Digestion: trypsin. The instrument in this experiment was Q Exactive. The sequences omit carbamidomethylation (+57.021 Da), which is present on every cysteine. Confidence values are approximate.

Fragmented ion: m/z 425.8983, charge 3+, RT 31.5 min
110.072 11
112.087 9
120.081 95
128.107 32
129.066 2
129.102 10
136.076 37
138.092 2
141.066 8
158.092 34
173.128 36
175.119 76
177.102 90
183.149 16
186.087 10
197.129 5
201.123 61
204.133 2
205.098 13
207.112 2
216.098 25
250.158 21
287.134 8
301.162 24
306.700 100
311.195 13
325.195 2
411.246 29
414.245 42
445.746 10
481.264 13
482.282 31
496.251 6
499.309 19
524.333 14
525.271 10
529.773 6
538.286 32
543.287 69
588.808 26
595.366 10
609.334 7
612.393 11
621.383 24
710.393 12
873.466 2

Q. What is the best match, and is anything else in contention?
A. VTNAYDLPARR
Probability: 0.99

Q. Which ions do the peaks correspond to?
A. y1 (175.119) | y4 (499.309) | y4++ (250.158) | y5 (612.393) | y5++ (306.700) | y7++ (445.746) | y8++ (481.264) | y9++ (538.286) | y10++ (588.808) | b2 (201.123) | y1-NH3 (158.092) | y4-NH3 (482.282) | y5-NH3 (595.366) | y6-NH3 (710.393) | y9-NH3++ (529.773) | a2 (173.128) | internal NA (186.087) | internal TN (216.098) | internal TNA (287.134) | internal PAR (325.195) | imm(R-NH3) (112.087) | imm(Y) (136.076)

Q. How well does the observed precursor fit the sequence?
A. The calculated m/z comes out at 425.8983, for an error of 0.0 ppm.

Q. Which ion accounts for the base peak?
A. Identity of m/z 306.700: y5++ - the last 5 residues (LPARR), charge 2+.

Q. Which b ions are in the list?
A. b2.